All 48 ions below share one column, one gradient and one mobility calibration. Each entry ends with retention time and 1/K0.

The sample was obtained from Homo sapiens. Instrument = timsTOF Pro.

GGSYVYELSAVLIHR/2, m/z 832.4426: 77.2 min, 1/K0 1.094
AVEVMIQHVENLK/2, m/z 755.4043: 52.6 min, 1/K0 1.048
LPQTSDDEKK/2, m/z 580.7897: 4.6 min, 1/K0 0.885
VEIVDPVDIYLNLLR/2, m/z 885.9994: 108.9 min, 1/K0 1.109
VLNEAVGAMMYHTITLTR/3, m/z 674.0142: 76.3 min, 1/K0 0.938
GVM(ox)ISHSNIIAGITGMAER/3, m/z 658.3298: 67.1 min, 1/K0 0.950
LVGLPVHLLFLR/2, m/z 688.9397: 90.9 min, 1/K0 1.020
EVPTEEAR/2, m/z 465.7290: 17.5 min, 1/K0 0.816
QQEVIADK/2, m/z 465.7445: 16.7 min, 1/K0 0.816
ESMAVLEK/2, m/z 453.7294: 32.3 min, 1/K0 0.780
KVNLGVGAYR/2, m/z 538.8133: 30.6 min, 1/K0 0.862
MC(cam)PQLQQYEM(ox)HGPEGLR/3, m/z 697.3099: 46.7 min, 1/K0 0.905
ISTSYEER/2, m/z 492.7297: 21.5 min, 1/K0 0.829
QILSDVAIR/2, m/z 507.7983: 49.5 min, 1/K0 0.864
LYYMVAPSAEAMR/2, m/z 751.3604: 60.4 min, 1/K0 1.015
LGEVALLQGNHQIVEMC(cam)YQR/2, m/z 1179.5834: 66.8 min, 1/K0 1.339
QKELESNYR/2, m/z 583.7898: 14.1 min, 1/K0 0.890
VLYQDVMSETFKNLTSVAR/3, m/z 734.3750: 58.0 min, 1/K0 0.935
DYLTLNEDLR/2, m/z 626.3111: 61.4 min, 1/K0 0.955
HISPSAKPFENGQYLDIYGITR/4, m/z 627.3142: 68.2 min, 1/K0 0.907
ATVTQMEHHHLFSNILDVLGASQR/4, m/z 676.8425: 73.2 min, 1/K0 0.912
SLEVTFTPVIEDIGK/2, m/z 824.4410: 84.9 min, 1/K0 1.064
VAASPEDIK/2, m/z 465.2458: 26.1 min, 1/K0 0.805
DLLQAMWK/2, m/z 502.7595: 73.7 min, 1/K0 0.826
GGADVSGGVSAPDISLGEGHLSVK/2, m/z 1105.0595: 61.3 min, 1/K0 1.215
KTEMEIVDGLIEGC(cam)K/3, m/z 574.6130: 68.8 min, 1/K0 0.848
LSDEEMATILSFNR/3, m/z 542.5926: 78.8 min, 1/K0 0.834
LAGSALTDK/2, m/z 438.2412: 23.6 min, 1/K0 0.792
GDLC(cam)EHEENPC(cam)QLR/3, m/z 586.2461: 31.4 min, 1/K0 0.863
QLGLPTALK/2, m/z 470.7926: 52.8 min, 1/K0 0.823
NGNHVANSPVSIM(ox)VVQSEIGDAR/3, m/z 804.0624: 66.5 min, 1/K0 0.967
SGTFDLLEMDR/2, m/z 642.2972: 70.7 min, 1/K0 0.947
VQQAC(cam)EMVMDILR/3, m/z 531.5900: 79.2 min, 1/K0 0.800
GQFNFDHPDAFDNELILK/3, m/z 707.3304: 76.5 min, 1/K0 0.860
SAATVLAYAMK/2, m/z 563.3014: 55.7 min, 1/K0 0.926
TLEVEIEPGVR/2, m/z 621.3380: 53.3 min, 1/K0 0.922
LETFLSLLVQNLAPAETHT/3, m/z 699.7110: 110.0 min, 1/K0 0.885
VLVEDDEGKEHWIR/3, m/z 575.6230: 40.4 min, 1/K0 0.885
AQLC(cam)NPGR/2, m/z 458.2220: 16.7 min, 1/K0 0.813
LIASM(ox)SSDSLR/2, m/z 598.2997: 31.8 min, 1/K0 0.905
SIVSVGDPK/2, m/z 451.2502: 32.2 min, 1/K0 0.807
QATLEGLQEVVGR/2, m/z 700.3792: 60.5 min, 1/K0 0.985
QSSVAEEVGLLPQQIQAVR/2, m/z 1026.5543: 75.6 min, 1/K0 1.154
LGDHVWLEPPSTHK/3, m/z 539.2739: 42.2 min, 1/K0 0.822
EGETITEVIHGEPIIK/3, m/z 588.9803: 63.2 min, 1/K0 0.886
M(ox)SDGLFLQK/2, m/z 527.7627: 42.6 min, 1/K0 0.860
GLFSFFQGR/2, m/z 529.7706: 79.8 min, 1/K0 0.847
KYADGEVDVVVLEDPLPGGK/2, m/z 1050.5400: 69.5 min, 1/K0 1.202